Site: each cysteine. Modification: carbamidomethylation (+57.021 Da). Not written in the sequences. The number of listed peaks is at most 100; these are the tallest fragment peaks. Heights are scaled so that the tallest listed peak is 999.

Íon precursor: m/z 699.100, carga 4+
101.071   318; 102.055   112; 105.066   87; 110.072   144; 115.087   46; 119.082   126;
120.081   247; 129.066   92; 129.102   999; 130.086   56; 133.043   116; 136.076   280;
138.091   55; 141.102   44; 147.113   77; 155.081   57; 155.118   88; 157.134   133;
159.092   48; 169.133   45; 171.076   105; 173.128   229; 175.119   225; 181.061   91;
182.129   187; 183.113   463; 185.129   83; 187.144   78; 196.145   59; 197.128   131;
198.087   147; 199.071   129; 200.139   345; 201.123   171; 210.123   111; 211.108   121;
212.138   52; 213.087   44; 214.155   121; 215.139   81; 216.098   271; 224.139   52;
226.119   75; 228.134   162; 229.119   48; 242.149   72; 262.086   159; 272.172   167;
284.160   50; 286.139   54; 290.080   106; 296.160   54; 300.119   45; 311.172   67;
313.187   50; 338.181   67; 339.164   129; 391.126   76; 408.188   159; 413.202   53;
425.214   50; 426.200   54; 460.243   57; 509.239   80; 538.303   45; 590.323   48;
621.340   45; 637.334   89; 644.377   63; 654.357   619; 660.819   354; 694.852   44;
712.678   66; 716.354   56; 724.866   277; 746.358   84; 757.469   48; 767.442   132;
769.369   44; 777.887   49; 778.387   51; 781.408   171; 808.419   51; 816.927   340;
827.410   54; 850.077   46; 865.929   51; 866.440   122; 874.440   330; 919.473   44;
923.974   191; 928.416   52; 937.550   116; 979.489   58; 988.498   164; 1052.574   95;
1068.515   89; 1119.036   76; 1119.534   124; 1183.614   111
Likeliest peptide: QVQSLTCEVDALKGTNESLERQMR as its M+1 isotope, probability 90%
PTMs: only the fixed ones | Monoisotopic mass: 2791.3593 Da | Bonds covered: 13 of 23 | Source protein: Vimentin (VIM, P08670) | Protein positions: 322-345 | Organism: Homo sapiens
Annotated peaks: 175.119 y(1); 590.323 y(4); 919.473 y(7); 460.243 y(7)^2+; 660.819 y(11)^2+; 724.866 y(12)^2+; 781.408 y(13)^2+; 816.927 y(14)^2+; 874.440 y(15)^2+; 923.974 y(16)^2+; 988.498 y(17)^2+; 1068.515 y(18)^2+; 712.678 y(18)^3+; 1119.036 y(19)^2+; 746.358 y(19)^3+; 228.134 b(2); 716.354 y(12)-17^2+; 808.419 y(14)-17^2+; 865.929 y(15)-17^2+; 979.489 y(17)-18^2+; 210.123 b(2)-18; 211.108 b(2)-17; 338.181 b(3)-18; 339.164 b(3)-17; 425.214 b(4)-18; 426.200 b(4)-17; 538.303 b(5)-18; 928.416 b(8)-18; 101.071 a(1); 200.139 a(2); 286.139 internal VDA; 391.126 internal TCE; 102.055 imm. E; 133.043 imm. C(cam); 1119.534 y(19)^2+ isotope

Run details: The biological material was derived from Homo sapiens. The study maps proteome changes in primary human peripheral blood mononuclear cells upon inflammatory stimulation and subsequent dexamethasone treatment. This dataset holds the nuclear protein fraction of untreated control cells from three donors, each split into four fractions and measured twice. Recorded for this sample: material: peripheral blood mononuclear cells; treatment: untreated control; extract: nuclear proteins; method: Q Exactive LC-MS/MS. Protease used: trypsin. Fragmentation = HCD.